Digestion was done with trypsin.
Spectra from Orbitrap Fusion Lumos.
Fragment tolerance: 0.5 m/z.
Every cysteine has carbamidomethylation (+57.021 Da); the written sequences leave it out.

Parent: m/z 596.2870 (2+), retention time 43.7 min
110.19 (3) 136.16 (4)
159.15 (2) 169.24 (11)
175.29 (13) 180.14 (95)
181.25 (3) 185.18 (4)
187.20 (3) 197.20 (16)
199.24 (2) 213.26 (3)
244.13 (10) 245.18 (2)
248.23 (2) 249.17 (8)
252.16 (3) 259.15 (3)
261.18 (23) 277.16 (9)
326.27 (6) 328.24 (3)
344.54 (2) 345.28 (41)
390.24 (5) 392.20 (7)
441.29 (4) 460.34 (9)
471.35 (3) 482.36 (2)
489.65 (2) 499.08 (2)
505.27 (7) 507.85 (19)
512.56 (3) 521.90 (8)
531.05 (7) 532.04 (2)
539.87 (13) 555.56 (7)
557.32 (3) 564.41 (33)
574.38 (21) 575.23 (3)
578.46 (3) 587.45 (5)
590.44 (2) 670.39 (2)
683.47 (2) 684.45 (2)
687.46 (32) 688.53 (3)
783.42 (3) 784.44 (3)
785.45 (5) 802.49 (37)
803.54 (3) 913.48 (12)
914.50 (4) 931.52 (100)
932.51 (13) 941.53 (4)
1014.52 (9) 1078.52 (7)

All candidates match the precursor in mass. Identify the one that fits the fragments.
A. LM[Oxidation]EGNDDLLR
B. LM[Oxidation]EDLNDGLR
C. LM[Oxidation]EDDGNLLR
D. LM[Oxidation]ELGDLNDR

B, which is LM[Oxidation]EDLNDGLR. The b and y ions that match come to 7 for A, 13 for B, 10 for C and 8 for D.

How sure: near certain, 99%
Peak identities: 175.29 -> y1, 345.28 -> y3, 460.34 -> y4, 574.38 -> y5, 687.46 -> y6, 802.49 -> y7, 931.52 -> y8, 1078.52 -> y9, 539.87 -> y9++, 261.18 -> b2, 390.24 -> b3, 505.27 -> b4, 328.24 -> y3-NH3, 557.32 -> y5-NH3, 670.39 -> y6-NH3, 785.45 -> y7-NH3, 913.48 -> y8-H2O, 244.13 -> b2-NH3, 587.45 -> precursor-H2O++, 575.23 -> y5 isotope, 688.53 -> y6 isotope, 803.54 -> y7 isotope, 932.51 -> y8 isotope